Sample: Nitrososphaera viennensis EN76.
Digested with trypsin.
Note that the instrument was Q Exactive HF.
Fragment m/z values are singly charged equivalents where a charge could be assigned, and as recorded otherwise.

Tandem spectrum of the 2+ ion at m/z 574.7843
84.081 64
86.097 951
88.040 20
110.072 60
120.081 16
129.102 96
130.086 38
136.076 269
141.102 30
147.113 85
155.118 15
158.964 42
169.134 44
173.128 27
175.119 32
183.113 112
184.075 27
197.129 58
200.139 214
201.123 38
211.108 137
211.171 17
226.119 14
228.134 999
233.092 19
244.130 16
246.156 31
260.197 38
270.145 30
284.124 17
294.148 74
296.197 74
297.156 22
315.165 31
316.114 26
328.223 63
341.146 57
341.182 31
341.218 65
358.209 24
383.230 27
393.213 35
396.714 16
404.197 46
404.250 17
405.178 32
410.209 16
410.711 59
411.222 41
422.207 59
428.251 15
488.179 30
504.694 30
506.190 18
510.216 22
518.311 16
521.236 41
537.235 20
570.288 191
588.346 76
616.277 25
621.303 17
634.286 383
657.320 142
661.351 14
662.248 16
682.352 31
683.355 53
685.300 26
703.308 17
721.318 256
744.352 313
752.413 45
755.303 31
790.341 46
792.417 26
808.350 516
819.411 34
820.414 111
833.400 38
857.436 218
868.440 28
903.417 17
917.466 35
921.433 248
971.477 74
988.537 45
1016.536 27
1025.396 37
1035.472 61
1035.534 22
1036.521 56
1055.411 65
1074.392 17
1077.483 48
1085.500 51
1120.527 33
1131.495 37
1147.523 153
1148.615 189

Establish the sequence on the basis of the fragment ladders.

The neutral mass of the precursor (m/z 574.7843, 2+) is 1147.554 Da.

Stepping through the y ions from the C-terminus, beginning from water plus a proton (19.018):
y1 147.113: +128.095 = K
y2 294.148: +147.035 = M(+15.99)
y3 422.207: +128.059 = Q
y4 537.235: +115.028 = D
y5 634.286: +97.051 = P
y6 721.318: +87.032 = S
y7 808.350: +87.032 = S
y8 921.433: +113.083 = L/I
y9 1035.472: +114.039 = N
From the end of the y ladder to the whole peptide (MH+): 113.09 = L/I

Take a proton (1.007) as the start and read the b series from the N-terminus:
b2 228.134: +227.127 = a gap, perhaps A + R, or L/I + N, or Q + V
b3 341.218: +113.084 = L/I
b4 428.251: +87.033 = S

INISSPDQM(ox)K matches; calculated mass 1147.554 Da. The ladders do not distinguish L from I.

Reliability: secure, 99%
Labelled peaks:
228.134,b2
86.097,L/I immonium
808.350,y7
634.286,y5
744.352,y7-CH4SO
721.318,y6
921.433,y8
857.436,y8-CH4SO
200.139,a2
570.288,y5-CH4SO
657.320,y6-CH4SO
211.108,b2-NH3
183.113,internal IS-H2O
129.102,y1-H2O
147.113,y1
294.148,y2
971.477,y9-CH4SO
341.218,b3
84.081,K-NH3 immonium
1035.472,y9
422.207,y3
341.146,internal PDQ
404.197,y3-H2O
790.341,y7-H2O
411.222,b4-NH3
130.086,y1-NH3
201.123,internal IS
405.178,y3-NH3
315.165,internal NIS
488.179,internal PDQM(ox)
173.128,internal IS-CO
616.277,y5-H2O
358.209,y3-CH4SO
297.156,internal NIS-H2O
88.040,D immonium
537.235,y4
903.417,y8-H2O
703.308,y6-H2O
428.251,b4